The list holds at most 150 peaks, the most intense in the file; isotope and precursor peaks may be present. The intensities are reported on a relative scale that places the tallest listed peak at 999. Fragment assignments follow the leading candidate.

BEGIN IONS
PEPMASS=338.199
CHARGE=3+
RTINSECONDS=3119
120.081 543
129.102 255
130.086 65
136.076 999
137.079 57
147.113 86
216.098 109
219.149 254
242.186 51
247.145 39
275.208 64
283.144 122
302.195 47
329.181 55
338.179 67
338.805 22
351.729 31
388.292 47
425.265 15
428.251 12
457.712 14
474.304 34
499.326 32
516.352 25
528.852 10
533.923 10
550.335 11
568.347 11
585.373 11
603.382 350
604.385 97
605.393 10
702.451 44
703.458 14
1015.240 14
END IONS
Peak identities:
120.081 F immonium
129.102 y1-H2O
130.086 y1-NH3
136.076 Y immonium
137.079 Y immonium isotope
147.113 y1
216.098 internal-SQ
219.149 internal-FV-CO
242.186 internal-LK
247.145 internal-FV
275.208 y2
283.144 a2
302.195 y5²⁺
329.181 internal-SQL
351.729 y6²⁺
388.292 y3
425.265 y7²⁺
428.251 internal-VSQL
499.326 y4-NH3
516.352 y4
585.373 y5-H2O
603.382 y5
604.385 y5 isotope
605.393 y5 2nd isotope
702.451 y6
703.458 y6 isotope
Hits:
* YFVSQLKK | 0.99
Calculated mass: 1011.5753 Da
Backbone bonds with an ion: 7 of 7
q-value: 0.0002
From protein: Large ribosomal subunit protein eL20 (RPL18A, Q02543)
Protein positions: 46-53
Precursor neutral mass: 1011.575 Da
Stretches of unproven order: none

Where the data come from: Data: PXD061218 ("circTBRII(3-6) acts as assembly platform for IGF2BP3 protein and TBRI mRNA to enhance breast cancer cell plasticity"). This one is from Homo sapiens. Sample details: strain: MDA-MB-231; material: cell lysate; extract: RNA pull-down with biotinylated antisense probe, on-bead tryptic digest. Enzymatic digestion was performed using trypsin. Which instrument and fragmentation? Orbitrap Exploris 480 and HCD.